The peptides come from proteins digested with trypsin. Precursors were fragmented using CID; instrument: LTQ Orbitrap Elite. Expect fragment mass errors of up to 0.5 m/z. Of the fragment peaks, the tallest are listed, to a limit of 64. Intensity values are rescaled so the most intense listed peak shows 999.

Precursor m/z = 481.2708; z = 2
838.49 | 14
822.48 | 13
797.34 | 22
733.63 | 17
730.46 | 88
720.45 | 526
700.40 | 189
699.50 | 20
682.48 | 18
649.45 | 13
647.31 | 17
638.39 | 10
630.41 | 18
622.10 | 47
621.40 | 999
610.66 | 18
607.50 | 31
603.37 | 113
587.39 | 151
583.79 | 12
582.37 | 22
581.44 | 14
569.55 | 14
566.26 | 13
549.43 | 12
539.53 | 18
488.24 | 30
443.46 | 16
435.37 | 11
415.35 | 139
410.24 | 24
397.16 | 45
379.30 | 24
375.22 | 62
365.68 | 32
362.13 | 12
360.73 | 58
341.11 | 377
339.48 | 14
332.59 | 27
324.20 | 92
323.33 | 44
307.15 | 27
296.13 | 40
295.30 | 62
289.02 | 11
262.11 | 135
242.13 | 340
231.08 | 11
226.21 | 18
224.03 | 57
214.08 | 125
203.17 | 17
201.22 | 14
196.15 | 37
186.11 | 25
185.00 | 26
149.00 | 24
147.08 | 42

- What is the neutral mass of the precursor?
  With 1.00728 as the proton mass, (m/z − 1.00728) × 2 = 960.527 Da.

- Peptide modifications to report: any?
  Yes, it bears formylation on the N-terminus.

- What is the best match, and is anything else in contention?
  [+27.9949]-NVVFVIDK 90%

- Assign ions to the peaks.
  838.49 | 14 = n/a
822.48 | 13 = n/a
797.34 | 22 = b7-H2O
733.63 | 17 = n/a
730.46 | 88 = n/a
720.45 | 526 = y6
700.40 | 189 = b6
699.50 | 20 = n/a
682.48 | 18 = n/a
649.45 | 13 = n/a
647.31 | 17 = n/a
638.39 | 10 = n/a
630.41 | 18 = n/a
622.10 | 47 = n/a
621.40 | 999 = y5
610.66 | 18 = n/a
607.50 | 31 = n/a
603.37 | 113 = y5-H2O
587.39 | 151 = b5
583.79 | 12 = n/a
582.37 | 22 = n/a
581.44 | 14 = n/a
569.55 | 14 = n/a
566.26 | 13 = n/a
549.43 | 12 = n/a
539.53 | 18 = n/a
488.24 | 30 = b4
443.46 | 16 = n/a
435.37 | 11 = n/a
415.35 | 139 = n/a
410.24 | 24 = y7^2+
397.16 | 45 = n/a
379.30 | 24 = n/a
375.22 | 62 = y3
365.68 | 32 = n/a
362.13 | 12 = n/a
360.73 | 58 = y6^2+
341.11 | 377 = b3
339.48 | 14 = n/a
332.59 | 27 = n/a
324.20 | 92 = b3-NH3
323.33 | 44 = n/a
307.15 | 27 = n/a
296.13 | 40 = n/a
295.30 | 62 = n/a
289.02 | 11 = n/a
262.11 | 135 = y2
242.13 | 340 = b2
231.08 | 11 = n/a
226.21 | 18 = n/a
224.03 | 57 = b2-H2O
214.08 | 125 = a2
203.17 | 17 = n/a
201.22 | 14 = n/a
196.15 | 37 = n/a
186.11 | 25 = n/a
185.00 | 26 = n/a
149.00 | 24 = n/a
147.08 | 42 = y1

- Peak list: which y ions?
  y1, y2, y3, y5, y6 and y7.

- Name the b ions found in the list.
  b2, b3, b4, b5 and b6.

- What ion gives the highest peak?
  Peak m/z 621.40 -> y5: the last 5 residues (FVIDK), charge 1+.

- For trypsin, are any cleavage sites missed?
  None present.